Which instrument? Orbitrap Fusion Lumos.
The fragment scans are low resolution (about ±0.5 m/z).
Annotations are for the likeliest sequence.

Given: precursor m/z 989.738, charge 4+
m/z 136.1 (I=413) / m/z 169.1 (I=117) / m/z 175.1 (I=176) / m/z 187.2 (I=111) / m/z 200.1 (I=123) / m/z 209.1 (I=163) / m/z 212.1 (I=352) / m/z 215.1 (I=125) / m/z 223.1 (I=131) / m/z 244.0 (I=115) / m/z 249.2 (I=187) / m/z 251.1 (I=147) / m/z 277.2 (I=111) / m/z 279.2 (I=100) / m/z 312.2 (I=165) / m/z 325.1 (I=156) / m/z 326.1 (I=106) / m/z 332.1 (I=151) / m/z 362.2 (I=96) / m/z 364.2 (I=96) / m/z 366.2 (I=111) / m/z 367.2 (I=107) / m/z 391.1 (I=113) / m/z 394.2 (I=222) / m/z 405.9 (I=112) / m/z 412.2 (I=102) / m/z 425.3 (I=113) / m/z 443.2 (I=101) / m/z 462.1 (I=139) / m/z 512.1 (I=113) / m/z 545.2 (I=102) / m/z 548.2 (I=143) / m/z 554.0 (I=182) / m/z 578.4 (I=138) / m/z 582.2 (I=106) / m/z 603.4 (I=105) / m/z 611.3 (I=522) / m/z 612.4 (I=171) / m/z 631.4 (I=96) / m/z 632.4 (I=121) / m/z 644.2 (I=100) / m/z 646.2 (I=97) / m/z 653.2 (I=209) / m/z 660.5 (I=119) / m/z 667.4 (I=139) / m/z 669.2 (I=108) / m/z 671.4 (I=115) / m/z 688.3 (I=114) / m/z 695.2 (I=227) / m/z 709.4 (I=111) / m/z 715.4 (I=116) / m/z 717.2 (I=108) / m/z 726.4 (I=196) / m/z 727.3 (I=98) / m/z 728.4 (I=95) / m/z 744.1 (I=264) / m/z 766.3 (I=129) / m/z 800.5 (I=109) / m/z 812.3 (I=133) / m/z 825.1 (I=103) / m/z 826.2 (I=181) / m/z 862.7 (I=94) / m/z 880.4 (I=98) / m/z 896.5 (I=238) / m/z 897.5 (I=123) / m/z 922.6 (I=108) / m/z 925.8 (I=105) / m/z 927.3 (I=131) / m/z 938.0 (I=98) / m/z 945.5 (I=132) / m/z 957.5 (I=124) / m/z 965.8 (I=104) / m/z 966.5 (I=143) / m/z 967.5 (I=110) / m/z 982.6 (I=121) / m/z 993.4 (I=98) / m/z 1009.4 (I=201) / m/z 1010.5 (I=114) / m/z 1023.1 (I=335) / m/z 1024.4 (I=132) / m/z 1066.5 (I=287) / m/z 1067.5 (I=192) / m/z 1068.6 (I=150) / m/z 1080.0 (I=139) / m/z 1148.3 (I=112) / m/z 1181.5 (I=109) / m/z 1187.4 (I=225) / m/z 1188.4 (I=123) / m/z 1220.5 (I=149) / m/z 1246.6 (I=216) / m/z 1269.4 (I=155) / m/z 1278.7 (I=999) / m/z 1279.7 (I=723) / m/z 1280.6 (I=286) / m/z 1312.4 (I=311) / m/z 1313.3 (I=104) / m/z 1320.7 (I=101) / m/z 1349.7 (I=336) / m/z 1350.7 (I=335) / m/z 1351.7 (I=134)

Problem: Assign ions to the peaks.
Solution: 136.1 (imm(Y)), 175.1 (y1), 277.2 (b2), 312.2 (y2), 364.2 (b3), 425.3 (y3), 548.2 (b5), 611.3 (y4), 612.4 (y4 isotope), 726.4 (y5), 727.3 (y5 isotope), 800.5 (y14²⁺), 896.5 (y7), 897.5 (y7 isotope), 922.6 (y16²⁺), 1009.4 (b9), 1010.5 (b9 isotope), 1066.5 (y9), 1067.5 (y9 isotope), 1181.5 (y10), 1220.5 (b11), 1278.7 (y11), 1279.7 (y11 isotope), 1312.4 (y23²⁺), 1349.7 (y12), 1350.7 (y12 isotope)

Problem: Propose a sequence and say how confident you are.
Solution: IYSALM[Oxidation]DQAPNLSYDTIISEDLHAPDGLAVDWIHR [99%]

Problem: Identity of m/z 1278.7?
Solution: What appears at m/z 1278.7 is y11, namely the last 11 residues (PDGLAVDWIHR), charge 1+.